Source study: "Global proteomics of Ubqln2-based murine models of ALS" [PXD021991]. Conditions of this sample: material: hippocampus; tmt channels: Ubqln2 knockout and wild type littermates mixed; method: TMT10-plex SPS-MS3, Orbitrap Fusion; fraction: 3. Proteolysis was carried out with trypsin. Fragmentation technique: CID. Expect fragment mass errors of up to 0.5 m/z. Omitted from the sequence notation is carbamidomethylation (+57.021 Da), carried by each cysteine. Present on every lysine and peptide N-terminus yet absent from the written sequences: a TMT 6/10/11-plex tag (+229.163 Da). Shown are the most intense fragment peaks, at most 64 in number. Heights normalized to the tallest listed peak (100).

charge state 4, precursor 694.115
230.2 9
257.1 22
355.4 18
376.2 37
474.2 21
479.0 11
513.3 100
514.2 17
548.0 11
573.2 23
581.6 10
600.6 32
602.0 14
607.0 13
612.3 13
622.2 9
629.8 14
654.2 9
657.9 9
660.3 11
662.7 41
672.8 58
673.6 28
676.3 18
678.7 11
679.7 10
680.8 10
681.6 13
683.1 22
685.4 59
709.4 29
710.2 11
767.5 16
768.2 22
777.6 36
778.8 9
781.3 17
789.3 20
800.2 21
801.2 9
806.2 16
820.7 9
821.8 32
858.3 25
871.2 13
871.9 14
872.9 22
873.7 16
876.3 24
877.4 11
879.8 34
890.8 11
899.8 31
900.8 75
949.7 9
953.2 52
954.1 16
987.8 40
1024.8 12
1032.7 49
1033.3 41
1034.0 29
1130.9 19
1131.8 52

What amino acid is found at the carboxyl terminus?
It is lysine (K).

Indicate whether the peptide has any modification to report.
No reportable modification.

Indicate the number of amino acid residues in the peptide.
21 amino acid residues.

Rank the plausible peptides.
EDVSESVGTSGQRPVFCPVHK
How sure: 99%

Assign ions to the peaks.
y2^2 at 257.1 | y4^2 at 355.4 | y1 at 376.2 | b2 at 474.2 | y2 at 513.3 | y2 M+1 at 514.2 | b3 at 573.2 | y14^3 at 600.6 | y8^2 at 607.0 | y3 at 612.3 | b4 at 660.3 | y16^3 at 662.7 | y4 at 709.4 | y4 M+1 at 710.2 | y11^2 at 777.6 | b13^2 at 781.3 | b5 at 789.3 | b6-18 at 858.3 | y13^2 at 871.9 | b6 at 876.3 | b6 M+1 at 877.4 | b15^2 at 879.8 | y14^2 at 899.8 | y15^2 at 949.7 | b16^2 at 953.2 | b17^2 at 1032.7 | b19^2 at 1130.9

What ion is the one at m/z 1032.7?
The ion at m/z 1032.7 is b17^2, corresponding to the first 17 residues (EDVSESVGTSGQRPVFC), charge 2+.

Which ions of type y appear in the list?
y1, y2, y3, y4, y8, y11, y13, y14, y15 and y16.